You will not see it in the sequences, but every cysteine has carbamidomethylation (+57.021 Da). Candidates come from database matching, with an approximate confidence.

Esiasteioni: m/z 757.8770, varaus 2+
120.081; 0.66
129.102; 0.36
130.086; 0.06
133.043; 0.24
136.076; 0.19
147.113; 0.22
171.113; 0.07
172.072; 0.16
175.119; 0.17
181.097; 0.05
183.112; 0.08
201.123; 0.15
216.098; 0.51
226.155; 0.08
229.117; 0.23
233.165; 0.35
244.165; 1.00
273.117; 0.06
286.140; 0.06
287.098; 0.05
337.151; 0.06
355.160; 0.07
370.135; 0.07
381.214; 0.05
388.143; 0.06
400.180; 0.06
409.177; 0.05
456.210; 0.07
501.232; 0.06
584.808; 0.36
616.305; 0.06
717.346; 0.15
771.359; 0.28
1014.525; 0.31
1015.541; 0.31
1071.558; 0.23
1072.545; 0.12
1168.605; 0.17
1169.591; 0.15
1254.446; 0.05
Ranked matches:
1) LDGNTPTVTWADPK | 99%
Mods: none; Formula: C67H103N17O23; Calculated monoisotopic mass: 1513.7413 Da; Bonds covered: 8 of 13; Stretches of unproven order: L1-D2, P6-V8, W10-D12
Peak annotations: y1-H2O+ = 129.102, y1-NH3+ = 130.086, y1+ = 147.113, a2+ = 201.123, y2-H2O+ = 226.155, b2+ = 229.117, y2+ = 244.165, int(GNT) = 273.117, b3+ = 286.140, int(DGN) = 287.098, int(DGNT) = 388.143, b4+ = 400.180, b5+ = 501.232, y5+ = 616.305, y6+ = 717.346, y9+ = 1014.525

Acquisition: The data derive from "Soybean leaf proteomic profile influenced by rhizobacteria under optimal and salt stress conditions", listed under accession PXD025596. The sample analysed here came from Glycine max. Digestion enzyme: trypsin. Acquisition was done on Q Exactive HF.